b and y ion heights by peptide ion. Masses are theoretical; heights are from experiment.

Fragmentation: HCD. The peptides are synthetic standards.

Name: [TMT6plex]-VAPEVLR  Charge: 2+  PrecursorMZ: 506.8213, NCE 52
175.119	93	y1
288.203	9	y2
329.239	69	b1
387.271	16	y3
400.276	100	b2
497.328	7	b3
613.367	8	y5
626.371	48	b4
684.404	6	y6

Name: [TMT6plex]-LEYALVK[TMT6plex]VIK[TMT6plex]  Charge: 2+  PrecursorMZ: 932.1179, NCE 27
343.254	38	b1
376.276	100	y1
472.297	50	b2
489.360	44	y2
588.428	23	y3
635.360	18	b3
687.942	34	b8^2+
696.473	27	y8^2+
706.397	42	b4
744.484	67	b9^2+
760.994	21	y9^2+
819.481	40	b5
918.550	51	b6
945.686	53	y4
1044.755	23	y5
1374.876	22	b8
1487.960	25	b9

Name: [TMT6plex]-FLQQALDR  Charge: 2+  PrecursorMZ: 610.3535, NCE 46
175.119	100	y1
290.146	7	y2
377.239	59	b1
403.230	5	y3
474.267	7	y4
490.323	50	b2
602.326	4	y5
618.381	44	b3
730.384	4	y6
746.440	20	b4
817.477	5	b5
843.468	7	y7

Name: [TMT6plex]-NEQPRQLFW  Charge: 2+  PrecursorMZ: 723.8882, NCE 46
205.097	18	y1
344.213	52	b1
352.166	11	y2
427.738	20	b5^2+
465.250	1	y3
473.256	94	b2
491.767	3	b6^2+
548.309	1	b7^2+
601.314	100	b3
698.367	10	b4
749.409	3	y5
846.462	8	y6
854.468	8	b5
974.521	3	y7
1103.563	9	y8

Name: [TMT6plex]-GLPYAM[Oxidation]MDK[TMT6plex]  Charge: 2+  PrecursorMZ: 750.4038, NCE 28
287.192	21	b1
376.276	66	y1
400.276	100	b2
491.303	6	y2
497.328	2	b3
550.770	12	y7^2+
607.312	3	y8^2+
622.343	4	y3
660.392	9	b4
731.429	10	b5
769.379	4	y4
840.416	4	y5
1003.479	1	y6
1009.505	1	b7
1100.532	19	y7
1124.532	8	b8

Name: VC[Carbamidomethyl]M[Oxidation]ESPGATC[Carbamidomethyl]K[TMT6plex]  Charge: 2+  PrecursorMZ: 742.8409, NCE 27
260.106	13	b2
376.276	5	y1
407.142	6	b3
431.736	7	y6^2+
475.252	5	y7^2+
536.184	10	b4
536.306	7	y2
613.291	10	y9^2+
623.216	18	b5
637.354	15	y3
693.307	10	y10^2+
708.391	3	y4
720.269	2	b6
765.413	6	y5
848.328	5	b8
862.465	100	y6
949.497	19	y7
1078.540	9	y8
1225.575	6	y9

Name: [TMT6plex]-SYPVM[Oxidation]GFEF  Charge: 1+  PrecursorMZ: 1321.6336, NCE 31
317.202	37	b1
442.197	2	y3
480.266	100	b2
577.318	16	b3
646.254	3	y5
676.387	65	b4
823.422	12	b5
842.375	15	y7
880.444	7	b6
1005.439	5	y8
1027.512	9	b7
1156.555	11	b8

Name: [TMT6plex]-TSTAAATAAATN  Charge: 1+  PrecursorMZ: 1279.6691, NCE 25
331.218	6	b1
418.250	5	b2
519.298	11	b3
590.335	24	b4
661.372	38	b5
732.409	63	b6
833.457	56	b7
904.494	67	b8
975.531	94	b9
1046.568	100	b10
1147.616	68	b11

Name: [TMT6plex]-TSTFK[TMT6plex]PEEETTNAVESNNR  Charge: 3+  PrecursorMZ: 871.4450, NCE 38
175.119	26	y1
289.162	14	y2
331.218	32	b1
403.205	7	y3
418.250	15	b2
490.237	61	y4
512.316	100	b5^2+
519.298	24	b3
619.279	23	y5
625.363	42	b7^2+
666.366	21	b4
689.885	34	b8^2+
718.348	19	y6
754.406	42	b9^2+
789.385	21	y7
804.930	24	b10^2+
855.454	20	b11^2+
903.428	25	y8
912.475	46	b12^2+
947.994	39	b13^2+
973.984	10	y15^2+
997.528	16	b14^2+
1004.476	17	y9
1023.624	9	b5
1047.519	8	y16^2+
1062.049	15	b15^2+
1098.042	5	y17^2+
1105.523	26	y10
1141.559	12	y18^2+
1219.608	16	b18^2+
1234.566	16	y11
1363.608	8	y12
1589.704	25	y14

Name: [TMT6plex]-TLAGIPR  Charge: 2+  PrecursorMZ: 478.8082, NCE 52
175.119	86	y1
272.172	73	y2
331.218	100	b1
385.256	4	y3
442.277	8	y4
444.302	85	b2
513.314	10	y5
515.339	81	b3
572.361	63	b4
626.398	5	y6

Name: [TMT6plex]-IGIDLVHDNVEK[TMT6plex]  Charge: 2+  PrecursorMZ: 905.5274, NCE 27
343.254	32	b1
376.276	37	y1
400.276	5	b2
505.318	21	y2
513.360	26	b3
628.387	100	b4
717.893	11	b11^2+
718.430	63	y4
734.404	16	y11^2+
741.471	26	b5
833.457	21	y5
840.539	53	b6
970.516	68	y6
977.598	16	b7
1069.584	21	y7
1092.625	58	b8
1182.668	42	y8
1206.668	5	b9
1297.695	11	y9
1305.736	11	b10
1434.779	21	b11
1467.800	21	y11

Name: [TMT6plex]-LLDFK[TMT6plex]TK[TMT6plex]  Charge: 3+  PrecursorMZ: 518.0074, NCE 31
343.254	9	b1
376.276	4	y1
417.794	2	y3^2+
456.338	4	b2
477.323	4	y2
491.328	100	y4^2+
538.349	5	b5^2+
548.842	8	y5^2+
571.365	48	b3
588.873	3	b6^2+
605.384	22	y6^2+